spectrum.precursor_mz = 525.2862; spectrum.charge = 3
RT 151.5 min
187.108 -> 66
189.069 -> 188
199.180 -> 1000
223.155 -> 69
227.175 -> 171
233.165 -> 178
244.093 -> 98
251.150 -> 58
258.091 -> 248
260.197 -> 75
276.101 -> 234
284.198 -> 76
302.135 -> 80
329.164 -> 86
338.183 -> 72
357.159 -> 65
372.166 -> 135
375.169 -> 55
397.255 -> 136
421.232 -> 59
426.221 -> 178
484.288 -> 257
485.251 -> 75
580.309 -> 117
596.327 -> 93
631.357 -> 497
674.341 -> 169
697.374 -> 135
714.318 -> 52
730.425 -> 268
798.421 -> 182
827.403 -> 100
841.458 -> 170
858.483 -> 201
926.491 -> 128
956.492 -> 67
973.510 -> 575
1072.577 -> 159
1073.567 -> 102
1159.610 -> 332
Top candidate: LIGMSVDQVFSHIK
Certainty: confident
Modified residues: none
Calculated mass: 1572.8334 Da
Precursor error: +2.1 ppm
Explained intensity: 83%
Species: Chlorobaculum tepidum
Precursor neutral mass: 1572.837 Da
Residues the ladder does not order: I13-K14
Marked peaks:
187.108: internal-SV
189.069: internal-GM
199.180: a2
223.155: internal-HI-CO
227.175: b2
244.093: internal-DQ
251.150: internal-HI
258.091: internal-GMS-H2O
260.197: y2
276.101: internal-GMS
284.198: b3
302.135: internal-SVD
338.183: internal-SHI
372.166: internal-FSH
375.169: internal-GMSV
397.255: y3
421.232: y7-NH3²⁺
484.288: y4
485.251: internal-FSHI
580.309: y10²⁺
631.357: y5
674.341: y12²⁺
730.425: y6
827.403: b8-NH3
841.458: y7-NH3
858.483: y7
956.492: y8-NH3
973.510: y8
1072.577: y9
1159.610: y10
Probable second peptide in the scan: LFGGGDALKVDLITTAVGHGR (4+, m/z 525.04): y4 426.221, y6 596.327, y7 697.374, y8 798.421, b11 1073.567

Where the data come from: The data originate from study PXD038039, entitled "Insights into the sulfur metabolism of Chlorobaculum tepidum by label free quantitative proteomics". Biological source: Chlorobaculum tepidum TLS. Conditions of this sample: material: whole cell lysate; time: 40 hours post incubation. Digestion of the proteins employed trypsin. Note that fragmentation was by HCD.